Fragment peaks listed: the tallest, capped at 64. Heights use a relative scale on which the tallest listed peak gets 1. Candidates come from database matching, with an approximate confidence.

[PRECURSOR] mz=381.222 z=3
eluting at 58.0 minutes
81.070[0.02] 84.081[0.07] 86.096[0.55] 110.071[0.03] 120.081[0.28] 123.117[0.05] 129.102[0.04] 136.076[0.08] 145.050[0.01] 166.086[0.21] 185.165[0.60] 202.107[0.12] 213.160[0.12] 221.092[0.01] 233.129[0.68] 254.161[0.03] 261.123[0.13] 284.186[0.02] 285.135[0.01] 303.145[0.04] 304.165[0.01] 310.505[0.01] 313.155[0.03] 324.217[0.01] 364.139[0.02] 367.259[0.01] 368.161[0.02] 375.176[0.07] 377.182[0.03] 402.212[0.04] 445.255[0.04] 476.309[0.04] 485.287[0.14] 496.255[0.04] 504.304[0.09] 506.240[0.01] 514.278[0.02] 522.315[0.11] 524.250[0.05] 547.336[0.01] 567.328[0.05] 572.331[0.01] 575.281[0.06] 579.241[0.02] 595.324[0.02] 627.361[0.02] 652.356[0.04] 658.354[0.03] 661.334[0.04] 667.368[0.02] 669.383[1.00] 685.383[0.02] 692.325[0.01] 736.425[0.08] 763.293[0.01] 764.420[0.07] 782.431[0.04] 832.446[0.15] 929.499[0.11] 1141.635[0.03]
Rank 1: LVPYPRIHF
Posterior probability: 99%
Runners-up: none
Modifications: none
Formula: C57H84N14O11
Theoretical neutral mass: 1140.6444 Da
Share of listed intensity explained: 74%
Peaks accounted for:
immonium L/I: 86.096
immonium H: 110.071
immonium F: 120.081
immonium Y: 136.076
y1: 166.086
a2: 185.165
b2: 213.160
internal PY-28: 233.129
internal PR: 254.161
internal PY: 261.123
y2-18: 285.135
y2: 303.145
y7^3: 310.505
internal PRIH: 504.304
internal PYPR: 514.278
y4: 572.331
internal PYPRI: 627.361
y5-17: 652.356
y5: 669.383
internal PYPRIH: 764.420
y6: 832.446
y7: 929.499

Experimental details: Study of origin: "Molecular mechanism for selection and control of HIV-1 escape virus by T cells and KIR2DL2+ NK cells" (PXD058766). Species listed for the study: Homo sapiens and Human immunodeficiency virus 1. HLA class I-peptide complexes immunoprecipitated with W6/32 from infected cells, acid-eluted, RP-HPLC pre-fractionated into odd/even pools; nanoLC C18 60 min gradient, Q Exactive HF-X DDA, HCD. Sample details: strain: CD4.221-C*12:02; material: B lymphoblastoid cells; treatment: HIV-1 NL4-3 PolV472A infection; genotype: virus Pol V472A mutant; time: 3 days post infection; extract: HLA class I peptides (W6/32 immunoprecipitation); fraction: even fraction pool. A protease was not used on the sample before the peptides were measured.